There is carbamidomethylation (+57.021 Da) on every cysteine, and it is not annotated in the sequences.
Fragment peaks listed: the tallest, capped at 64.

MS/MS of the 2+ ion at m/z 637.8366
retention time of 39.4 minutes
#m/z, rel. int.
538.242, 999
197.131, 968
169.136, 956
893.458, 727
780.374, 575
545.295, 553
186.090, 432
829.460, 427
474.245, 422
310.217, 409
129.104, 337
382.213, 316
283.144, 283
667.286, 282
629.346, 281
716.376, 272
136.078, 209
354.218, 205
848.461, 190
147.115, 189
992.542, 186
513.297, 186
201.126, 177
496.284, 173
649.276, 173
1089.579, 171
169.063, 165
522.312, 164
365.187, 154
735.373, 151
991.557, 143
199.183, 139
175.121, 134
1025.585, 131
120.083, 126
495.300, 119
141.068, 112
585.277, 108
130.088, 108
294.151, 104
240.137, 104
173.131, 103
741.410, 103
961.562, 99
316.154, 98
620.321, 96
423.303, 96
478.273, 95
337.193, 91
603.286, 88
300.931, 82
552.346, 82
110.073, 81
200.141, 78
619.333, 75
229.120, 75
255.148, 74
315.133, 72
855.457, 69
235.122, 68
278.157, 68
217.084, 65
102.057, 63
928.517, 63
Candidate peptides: {"ANPVILEPM(ox)M(ox)K": 0.99}
PTMs: oxidation on M9 and oxidation on M10
Elemental formula: C55H95N13O17S2
Precursor mass error: +13.8 ppm
Share of listed intensity explained: 59%
Neutral mass: 1273.659 Da
Assigned peaks:
- E immonium, 102.057
- y1-H2O, 129.104
- y1-NH3, 130.088
- y1, 147.115
- b2-NH3, 169.063
- b2, 186.090
- a3, 255.148
- b3, 283.144
- y2, 294.151
- PVI internal, 310.217
- a4, 354.218
- b4-NH3, 365.187
- b4, 382.213
- PVIL internal, 423.303
- y4-CH4SO, 474.245
- b5-NH3, 478.273
- b5, 495.300
- y9-CH4SO(2+), 513.297
- y4, 538.242
- y9(2+), 545.295
- PVILE internal, 552.346
- y5-CH4SO, 603.286
- y5-H2O, 649.276
- y5, 667.286
- y6-CH4SO, 716.376
- y6, 780.374
- y7-CH4SO, 829.460
- y7, 893.458
- y9-CH4SO, 1025.585
- y9, 1089.579

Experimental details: Sample details: material: bacterial cells; medium: meat simulation medium; time: exponential growth phase. enzyme=trypsin. MS instrument: Q Exactive HF-X | fragmentation: HCD.